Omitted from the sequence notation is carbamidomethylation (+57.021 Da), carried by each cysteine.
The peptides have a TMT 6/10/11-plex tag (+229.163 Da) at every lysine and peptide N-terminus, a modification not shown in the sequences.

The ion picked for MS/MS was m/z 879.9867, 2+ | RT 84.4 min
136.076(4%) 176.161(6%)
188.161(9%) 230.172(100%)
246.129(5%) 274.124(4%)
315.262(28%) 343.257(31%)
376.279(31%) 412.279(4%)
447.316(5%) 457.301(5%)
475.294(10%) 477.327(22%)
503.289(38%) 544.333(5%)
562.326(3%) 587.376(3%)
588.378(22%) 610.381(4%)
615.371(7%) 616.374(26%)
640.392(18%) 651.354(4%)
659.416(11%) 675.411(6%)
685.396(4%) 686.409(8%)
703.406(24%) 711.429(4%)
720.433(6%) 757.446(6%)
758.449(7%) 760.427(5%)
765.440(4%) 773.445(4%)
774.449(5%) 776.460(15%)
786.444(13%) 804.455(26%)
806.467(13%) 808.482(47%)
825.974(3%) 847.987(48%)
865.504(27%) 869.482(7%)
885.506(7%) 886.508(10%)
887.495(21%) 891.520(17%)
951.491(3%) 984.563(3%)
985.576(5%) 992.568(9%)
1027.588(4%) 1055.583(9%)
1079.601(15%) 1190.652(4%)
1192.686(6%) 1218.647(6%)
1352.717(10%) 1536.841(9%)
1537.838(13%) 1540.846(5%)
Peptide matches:
#1 ICLSTM(ox)PAYTK, 99%
Modifications: oxidation on M6 | Formula: C72[13C]8H133N15[15N]2O22S2 | Mass error: +7.2 ppm | Matched intensity: 74% | Bonds covered: 10 of 10 | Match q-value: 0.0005 | Taxon: Desulfitobacterium hafniense | Order not fixed by the main ion series: none
Assigned peaks: 136.076 = Y immonium | 230.172 = tag ion | 246.129 = internal CL-CO | 274.124 = internal CL | 315.262 = a1 | 343.257 = b1 | 376.279 = y1 | 475.294 = a2 | 477.327 = y2 | 503.289 = b2 | 588.378 = a3 | 616.374 = b3 | 640.392 = y3 | 675.411 = a4 | 685.396 = b4-H2O | 703.406 = b4 | 711.429 = y4 | 776.460 = a5 | 786.444 = b5-H2O | 804.455 = b5 | 808.482 = y5 | 847.987 = p-CH4SO++ | 887.495 = b6-CH4SO | 891.520 = y6-CH4SO | 951.491 = b6 | 992.568 = y7-CH4SO | 1055.583 = b8-CH4SO | 1079.601 = y8-CH4SO | 1192.686 = y9-CH4SO | 1218.647 = b9-CH4SO | 1352.717 = y10-CH4SO
Apparently also in the isolation window: LNSAAAQVYYAK (2+), giving 447.316 = y2 | 457.301 = b2 | 544.333 = b3 | 610.381 = y3 | 615.371 = b4 | 686.409 = b5 | 757.446 = b6 | 773.445 = y4 | 885.506 = b7

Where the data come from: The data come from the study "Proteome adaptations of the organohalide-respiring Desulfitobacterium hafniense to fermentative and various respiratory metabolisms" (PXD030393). The sample comes from Desulfitobacterium hafniense DCB-2. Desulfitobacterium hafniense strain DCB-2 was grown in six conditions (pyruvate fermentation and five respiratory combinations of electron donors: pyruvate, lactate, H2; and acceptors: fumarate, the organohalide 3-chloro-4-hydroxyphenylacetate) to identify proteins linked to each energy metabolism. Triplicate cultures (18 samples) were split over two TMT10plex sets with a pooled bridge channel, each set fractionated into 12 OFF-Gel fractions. Recorded for this sample: strain: DCB-2; material: cells; extract: OFF-Gel peptide fraction; fraction: 12. Proteolysis was carried out with trypsin. The peptide ions were fragmented by HCD; the mass spectrometer was Orbitrap Fusion Lumos.